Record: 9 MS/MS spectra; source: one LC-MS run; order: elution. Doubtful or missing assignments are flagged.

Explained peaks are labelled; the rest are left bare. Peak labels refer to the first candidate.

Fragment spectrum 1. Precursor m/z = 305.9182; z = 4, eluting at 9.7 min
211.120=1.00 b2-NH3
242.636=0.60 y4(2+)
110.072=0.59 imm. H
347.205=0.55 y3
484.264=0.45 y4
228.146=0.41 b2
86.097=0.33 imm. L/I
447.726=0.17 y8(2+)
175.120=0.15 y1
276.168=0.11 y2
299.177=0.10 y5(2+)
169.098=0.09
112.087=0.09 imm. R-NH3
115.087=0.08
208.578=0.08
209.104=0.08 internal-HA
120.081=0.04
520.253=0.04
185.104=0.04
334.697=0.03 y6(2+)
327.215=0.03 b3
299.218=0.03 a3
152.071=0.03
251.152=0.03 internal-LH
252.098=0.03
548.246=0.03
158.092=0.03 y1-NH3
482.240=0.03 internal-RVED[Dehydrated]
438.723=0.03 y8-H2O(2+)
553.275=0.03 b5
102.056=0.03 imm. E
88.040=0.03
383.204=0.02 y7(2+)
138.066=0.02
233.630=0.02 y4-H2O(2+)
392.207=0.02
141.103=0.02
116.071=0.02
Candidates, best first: {"ARVED[Dehydrated]ALHATR": "moderate, 75%", "ARVE[Dehydrated]DALHATR": "very weak, 15%"}
The doubt is over which residue is modified.

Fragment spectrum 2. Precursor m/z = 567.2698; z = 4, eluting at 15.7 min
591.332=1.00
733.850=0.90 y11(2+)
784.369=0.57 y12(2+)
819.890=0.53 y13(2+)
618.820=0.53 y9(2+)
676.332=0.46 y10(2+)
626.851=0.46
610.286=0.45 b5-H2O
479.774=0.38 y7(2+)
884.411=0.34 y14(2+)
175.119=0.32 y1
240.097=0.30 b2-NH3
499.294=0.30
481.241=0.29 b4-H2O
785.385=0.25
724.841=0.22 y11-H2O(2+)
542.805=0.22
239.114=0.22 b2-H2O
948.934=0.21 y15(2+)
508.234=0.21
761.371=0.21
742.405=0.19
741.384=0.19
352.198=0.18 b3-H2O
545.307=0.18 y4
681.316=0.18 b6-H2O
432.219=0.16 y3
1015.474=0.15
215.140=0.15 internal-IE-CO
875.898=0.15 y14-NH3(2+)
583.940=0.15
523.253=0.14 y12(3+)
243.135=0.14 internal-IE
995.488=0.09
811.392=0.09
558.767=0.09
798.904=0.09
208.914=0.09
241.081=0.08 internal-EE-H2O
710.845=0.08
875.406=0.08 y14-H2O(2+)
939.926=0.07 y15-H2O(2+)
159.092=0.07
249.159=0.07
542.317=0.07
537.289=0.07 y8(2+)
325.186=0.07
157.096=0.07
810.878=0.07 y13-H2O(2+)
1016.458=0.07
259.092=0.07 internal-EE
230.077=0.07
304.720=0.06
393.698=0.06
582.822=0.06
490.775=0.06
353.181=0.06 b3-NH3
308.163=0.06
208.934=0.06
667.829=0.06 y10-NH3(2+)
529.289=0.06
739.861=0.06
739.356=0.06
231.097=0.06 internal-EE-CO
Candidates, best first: {"QQIEEATS[Formyl]DYDREKLQER": "strong, 90%"}
Modifications: formylation on S8; Molecular formula: C93H148N28O38; Precursor mass error: -0.4 ppm; Backbone bonds with an ion: 12 of 17; Order not fixed by the main ion series: Q1-I3, R12-K14, Q16-E17

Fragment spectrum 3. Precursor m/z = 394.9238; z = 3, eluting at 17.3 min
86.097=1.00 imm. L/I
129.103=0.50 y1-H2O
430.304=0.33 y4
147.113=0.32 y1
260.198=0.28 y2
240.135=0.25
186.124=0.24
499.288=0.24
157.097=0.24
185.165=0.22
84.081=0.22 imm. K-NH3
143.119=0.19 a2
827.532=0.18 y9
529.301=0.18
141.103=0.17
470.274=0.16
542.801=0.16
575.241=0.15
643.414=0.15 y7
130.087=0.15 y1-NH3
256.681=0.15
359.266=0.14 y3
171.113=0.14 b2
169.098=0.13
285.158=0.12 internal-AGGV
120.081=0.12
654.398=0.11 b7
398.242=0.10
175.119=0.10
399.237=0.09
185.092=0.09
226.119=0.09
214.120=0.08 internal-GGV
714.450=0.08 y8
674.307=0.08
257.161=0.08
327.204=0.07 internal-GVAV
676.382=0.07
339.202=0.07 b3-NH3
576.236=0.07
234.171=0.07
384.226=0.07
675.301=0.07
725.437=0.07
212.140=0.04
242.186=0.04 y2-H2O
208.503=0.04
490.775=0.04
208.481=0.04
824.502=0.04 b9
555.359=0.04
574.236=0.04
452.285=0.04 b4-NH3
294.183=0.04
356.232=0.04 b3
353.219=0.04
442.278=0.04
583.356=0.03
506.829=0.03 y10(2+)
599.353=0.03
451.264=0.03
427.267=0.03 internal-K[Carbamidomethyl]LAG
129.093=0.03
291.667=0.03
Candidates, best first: {"VAK[Carbamidomethyl]LAGGVAVIK": "moderate, 65%", "[Carbamidomethyl]-VAKLAGGVAVIK": "very weak, 25%"}
The doubt is over which residue is modified.

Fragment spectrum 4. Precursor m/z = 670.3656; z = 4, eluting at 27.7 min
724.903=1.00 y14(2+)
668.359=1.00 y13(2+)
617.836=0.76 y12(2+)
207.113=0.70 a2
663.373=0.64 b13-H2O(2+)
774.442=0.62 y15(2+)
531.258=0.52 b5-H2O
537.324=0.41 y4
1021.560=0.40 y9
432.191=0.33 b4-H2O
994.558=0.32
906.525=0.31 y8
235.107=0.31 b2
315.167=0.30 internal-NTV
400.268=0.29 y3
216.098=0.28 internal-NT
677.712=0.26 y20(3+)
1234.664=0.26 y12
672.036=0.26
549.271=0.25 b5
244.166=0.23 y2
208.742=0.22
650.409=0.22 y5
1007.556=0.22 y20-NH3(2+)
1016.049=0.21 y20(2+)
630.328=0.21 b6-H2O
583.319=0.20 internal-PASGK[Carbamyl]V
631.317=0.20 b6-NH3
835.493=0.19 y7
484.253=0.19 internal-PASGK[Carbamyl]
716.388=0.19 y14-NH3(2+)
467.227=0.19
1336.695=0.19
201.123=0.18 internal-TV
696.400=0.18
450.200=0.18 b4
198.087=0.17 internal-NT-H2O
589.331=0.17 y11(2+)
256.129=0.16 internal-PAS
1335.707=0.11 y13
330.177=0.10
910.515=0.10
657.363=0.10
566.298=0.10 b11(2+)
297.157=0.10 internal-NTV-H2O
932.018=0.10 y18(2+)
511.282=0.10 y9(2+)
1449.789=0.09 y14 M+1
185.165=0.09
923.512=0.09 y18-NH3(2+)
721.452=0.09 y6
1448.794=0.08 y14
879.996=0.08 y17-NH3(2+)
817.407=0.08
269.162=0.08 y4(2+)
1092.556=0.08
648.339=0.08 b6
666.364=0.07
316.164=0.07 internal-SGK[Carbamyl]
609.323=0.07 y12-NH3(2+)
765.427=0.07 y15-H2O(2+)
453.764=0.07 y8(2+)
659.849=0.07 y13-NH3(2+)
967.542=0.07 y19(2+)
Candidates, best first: {"AYNTVVPASGK[Carbamyl]VLTGGVDANALHRPK": "strong, 85%", "something unlisted": "very weak, 15%"}
Modifications: carbamylation on K11; Molecular formula: C117H192N36O36; Precursor mass error: +1.2 ppm; Backbone bonds with an ion: 19 of 25; Order not fixed by the main ion series: A1-Y2, N3-T4, S9-K11, G16-V17, P25-K26

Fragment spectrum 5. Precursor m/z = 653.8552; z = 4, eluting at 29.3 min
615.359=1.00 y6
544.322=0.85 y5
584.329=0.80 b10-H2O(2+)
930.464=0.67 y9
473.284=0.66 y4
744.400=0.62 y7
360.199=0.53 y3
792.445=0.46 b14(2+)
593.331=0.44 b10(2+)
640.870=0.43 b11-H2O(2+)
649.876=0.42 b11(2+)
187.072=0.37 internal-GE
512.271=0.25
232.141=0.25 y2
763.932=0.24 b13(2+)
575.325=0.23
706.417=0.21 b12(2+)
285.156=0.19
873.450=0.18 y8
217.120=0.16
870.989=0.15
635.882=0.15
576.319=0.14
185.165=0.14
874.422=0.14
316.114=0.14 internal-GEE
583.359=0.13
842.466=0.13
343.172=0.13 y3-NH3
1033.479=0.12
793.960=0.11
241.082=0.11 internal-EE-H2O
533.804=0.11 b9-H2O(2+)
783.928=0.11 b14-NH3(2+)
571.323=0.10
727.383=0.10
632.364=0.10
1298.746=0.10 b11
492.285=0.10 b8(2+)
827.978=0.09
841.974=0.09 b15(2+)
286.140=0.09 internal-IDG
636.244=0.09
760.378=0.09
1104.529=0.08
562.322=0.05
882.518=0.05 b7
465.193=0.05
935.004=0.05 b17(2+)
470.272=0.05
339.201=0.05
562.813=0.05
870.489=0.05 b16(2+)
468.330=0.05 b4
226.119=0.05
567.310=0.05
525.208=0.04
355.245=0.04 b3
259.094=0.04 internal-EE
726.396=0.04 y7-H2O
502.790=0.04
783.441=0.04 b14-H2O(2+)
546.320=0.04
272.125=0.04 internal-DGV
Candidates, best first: {"RVVINK[Carbamidomethyl]DTTTIIDGVGEEAAIQGR": "weak, 45%", "RVVINKD[Carbamidomethyl]TTTIIDGVGEEAAIQGR": "very weak, 25%", "something unlisted": "very weak, 30%"}
The doubt is over which residue is modified.

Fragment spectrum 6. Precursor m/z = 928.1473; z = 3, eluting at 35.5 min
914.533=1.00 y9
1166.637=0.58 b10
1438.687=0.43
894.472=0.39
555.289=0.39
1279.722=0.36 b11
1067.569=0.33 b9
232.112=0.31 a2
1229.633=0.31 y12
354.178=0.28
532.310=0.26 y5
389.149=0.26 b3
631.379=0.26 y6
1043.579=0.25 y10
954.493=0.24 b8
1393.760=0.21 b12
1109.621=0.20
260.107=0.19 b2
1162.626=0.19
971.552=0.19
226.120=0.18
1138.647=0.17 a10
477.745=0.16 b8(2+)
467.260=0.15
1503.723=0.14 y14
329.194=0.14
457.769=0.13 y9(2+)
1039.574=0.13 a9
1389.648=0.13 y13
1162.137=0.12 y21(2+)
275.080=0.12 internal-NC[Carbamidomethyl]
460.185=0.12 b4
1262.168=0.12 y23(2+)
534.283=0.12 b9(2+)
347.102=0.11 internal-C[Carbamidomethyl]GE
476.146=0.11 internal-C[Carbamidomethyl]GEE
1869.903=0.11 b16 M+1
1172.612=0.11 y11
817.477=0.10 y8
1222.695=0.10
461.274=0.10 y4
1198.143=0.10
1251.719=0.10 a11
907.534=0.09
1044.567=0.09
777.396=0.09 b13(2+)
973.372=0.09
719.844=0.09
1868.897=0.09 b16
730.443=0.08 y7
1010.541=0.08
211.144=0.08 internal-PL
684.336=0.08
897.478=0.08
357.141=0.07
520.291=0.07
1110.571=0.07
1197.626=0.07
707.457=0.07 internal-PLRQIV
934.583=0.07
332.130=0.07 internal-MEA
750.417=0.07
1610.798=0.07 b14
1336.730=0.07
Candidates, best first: {"[Carbamidomethyl]-AMEAPLRQIVLNC[Carbamidomethyl]GEEPSVVANTVK": "weak, 50%", "AM[Carbamidomethyl]EAPLRQIVLNC[Carbamidomethyl]GEEPSVVANTVK": "very weak, 20%", "something unlisted": "very weak, 30%"}
The doubt is over which residue is modified.

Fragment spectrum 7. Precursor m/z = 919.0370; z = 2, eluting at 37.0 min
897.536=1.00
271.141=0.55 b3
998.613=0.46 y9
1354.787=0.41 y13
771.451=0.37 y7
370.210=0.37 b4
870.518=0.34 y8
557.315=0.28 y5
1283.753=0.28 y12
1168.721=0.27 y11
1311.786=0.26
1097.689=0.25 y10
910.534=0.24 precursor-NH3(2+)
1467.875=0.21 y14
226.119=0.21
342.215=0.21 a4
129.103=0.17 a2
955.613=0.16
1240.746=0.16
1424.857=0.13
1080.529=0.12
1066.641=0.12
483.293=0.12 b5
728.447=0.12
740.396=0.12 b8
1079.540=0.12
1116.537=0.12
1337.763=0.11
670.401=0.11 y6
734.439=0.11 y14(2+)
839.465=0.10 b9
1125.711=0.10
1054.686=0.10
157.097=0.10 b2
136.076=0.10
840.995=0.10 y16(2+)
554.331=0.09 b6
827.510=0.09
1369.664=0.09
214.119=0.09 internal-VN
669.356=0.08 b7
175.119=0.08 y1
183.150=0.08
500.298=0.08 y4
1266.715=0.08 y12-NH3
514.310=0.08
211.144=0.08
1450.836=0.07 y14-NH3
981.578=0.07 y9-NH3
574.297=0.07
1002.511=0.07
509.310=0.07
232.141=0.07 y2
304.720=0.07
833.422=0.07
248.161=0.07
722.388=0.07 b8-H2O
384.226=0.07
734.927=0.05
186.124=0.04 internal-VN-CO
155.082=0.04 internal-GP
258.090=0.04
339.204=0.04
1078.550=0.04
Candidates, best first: {"GVNVLADAVKVTLGPK[Carbamyl]GR": "strong, 90%"}
Modifications: carbamylation on K16; Molecular formula: C80H141N25O24; Precursor mass error: +0.7 ppm; Backbone bonds with an ion: 15 of 17; Order not fixed by the main ion series: G1-V2, P15-K16

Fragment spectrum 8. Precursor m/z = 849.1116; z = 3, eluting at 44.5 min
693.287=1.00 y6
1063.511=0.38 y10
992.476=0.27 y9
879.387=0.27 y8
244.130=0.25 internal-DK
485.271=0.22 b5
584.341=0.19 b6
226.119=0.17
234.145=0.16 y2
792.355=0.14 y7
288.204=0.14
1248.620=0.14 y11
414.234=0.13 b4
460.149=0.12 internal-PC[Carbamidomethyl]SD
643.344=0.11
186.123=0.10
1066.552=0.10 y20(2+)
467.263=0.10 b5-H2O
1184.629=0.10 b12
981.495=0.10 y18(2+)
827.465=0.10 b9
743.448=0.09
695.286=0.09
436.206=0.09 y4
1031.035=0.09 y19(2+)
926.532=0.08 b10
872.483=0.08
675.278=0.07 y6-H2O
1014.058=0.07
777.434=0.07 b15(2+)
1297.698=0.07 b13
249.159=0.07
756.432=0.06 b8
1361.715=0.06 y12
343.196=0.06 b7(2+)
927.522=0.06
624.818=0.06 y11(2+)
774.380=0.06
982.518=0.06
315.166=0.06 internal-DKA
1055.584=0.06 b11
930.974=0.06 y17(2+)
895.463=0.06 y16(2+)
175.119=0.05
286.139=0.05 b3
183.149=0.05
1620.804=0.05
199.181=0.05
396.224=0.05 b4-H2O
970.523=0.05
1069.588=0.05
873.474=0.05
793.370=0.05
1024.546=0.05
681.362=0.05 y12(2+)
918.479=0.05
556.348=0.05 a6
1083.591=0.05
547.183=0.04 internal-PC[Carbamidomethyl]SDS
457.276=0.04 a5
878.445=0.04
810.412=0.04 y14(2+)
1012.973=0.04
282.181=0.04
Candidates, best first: {"GIDKAVTAAVEELK[Carbamidomethyl]ALSVPC[Carbamidomethyl]SDSK": "strong, 90%"}
Modifications: carbamidomethylation on K14 and carbamidomethylation on C20; Molecular formula: C108H185N29O39S; Precursor mass error: +1.0 ppm; Backbone bonds with an ion: 18 of 23; Order not fixed by the main ion series: G1-D3, P19-C20, S21-D22, S23-K24

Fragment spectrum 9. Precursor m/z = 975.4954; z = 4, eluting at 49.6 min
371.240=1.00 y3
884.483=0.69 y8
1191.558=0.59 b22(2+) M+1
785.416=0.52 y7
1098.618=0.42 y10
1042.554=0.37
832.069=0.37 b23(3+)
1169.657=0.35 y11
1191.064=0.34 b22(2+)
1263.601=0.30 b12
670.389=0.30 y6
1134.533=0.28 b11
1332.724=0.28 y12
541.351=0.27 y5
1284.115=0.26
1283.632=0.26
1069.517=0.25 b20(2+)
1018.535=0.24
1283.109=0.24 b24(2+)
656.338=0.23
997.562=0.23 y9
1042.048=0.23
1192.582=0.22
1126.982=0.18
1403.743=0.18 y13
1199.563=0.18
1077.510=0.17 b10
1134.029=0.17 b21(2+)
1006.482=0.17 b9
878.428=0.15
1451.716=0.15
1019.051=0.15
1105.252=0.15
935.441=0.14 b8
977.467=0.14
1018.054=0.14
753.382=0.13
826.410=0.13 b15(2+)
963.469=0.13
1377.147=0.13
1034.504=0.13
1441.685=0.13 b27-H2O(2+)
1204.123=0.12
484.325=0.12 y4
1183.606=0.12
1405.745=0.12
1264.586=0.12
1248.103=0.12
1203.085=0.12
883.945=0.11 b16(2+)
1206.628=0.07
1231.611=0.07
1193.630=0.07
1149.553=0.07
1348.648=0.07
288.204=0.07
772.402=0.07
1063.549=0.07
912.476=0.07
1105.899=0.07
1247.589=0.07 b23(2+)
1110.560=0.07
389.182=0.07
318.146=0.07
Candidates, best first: {"IYGDRQAMAAGEKLFDWGGAENLAYATLVDEGIPVR at M+2": "strong, 90%"}
Modifications: none; Molecular formula: C174H266N46O54S; Backbone bonds with an ion: 21 of 35; Order not fixed by the main ion series: I1-M8, K13-F15, W17-A20, P34-R36

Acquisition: The sample was digested using trypsin. Instrument and fragmentation method: Q Exactive, HCD.